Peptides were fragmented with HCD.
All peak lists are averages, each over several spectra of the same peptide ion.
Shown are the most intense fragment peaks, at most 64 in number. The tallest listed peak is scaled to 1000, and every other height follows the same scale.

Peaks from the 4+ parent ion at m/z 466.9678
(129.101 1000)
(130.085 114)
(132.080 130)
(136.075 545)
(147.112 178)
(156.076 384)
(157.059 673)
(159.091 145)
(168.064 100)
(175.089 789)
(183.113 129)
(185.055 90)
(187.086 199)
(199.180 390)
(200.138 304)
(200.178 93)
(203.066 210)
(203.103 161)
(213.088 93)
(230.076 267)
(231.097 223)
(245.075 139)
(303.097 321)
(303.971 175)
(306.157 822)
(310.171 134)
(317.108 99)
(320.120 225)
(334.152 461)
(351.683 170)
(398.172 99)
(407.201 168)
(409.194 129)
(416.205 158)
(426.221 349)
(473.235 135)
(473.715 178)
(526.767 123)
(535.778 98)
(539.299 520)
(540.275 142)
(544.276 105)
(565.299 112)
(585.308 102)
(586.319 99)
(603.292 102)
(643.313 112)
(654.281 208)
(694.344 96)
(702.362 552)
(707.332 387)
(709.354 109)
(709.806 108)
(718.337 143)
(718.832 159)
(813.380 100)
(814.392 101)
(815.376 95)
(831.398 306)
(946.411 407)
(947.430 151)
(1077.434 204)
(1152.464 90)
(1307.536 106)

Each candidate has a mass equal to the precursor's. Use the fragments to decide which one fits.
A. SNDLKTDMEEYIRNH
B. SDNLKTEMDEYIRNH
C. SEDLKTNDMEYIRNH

Selected: B, SDNLKTEMDEYIRNH.

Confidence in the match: secure
Ion assignments:
136.08	imm. Y
156.08	y1
185.06	b2-H2O
203.07	b2
317.11	b3
351.68	y5^2
407.20	y6-H2O^2
409.19	y3-NH3
416.21	y6^2
426.22	y3
473.72	y7^2
539.30	y4
540.28	b5-H2O
654.28	y10^2
702.36	y5
709.81	y11-NH3^2
718.34	y11^2
718.83	y11^2 M+1
813.38	y6-H2O
814.39	y6-NH3
831.40	y6
946.41	y7
947.43	y7 M+1
1077.43	y8
1307.54	y10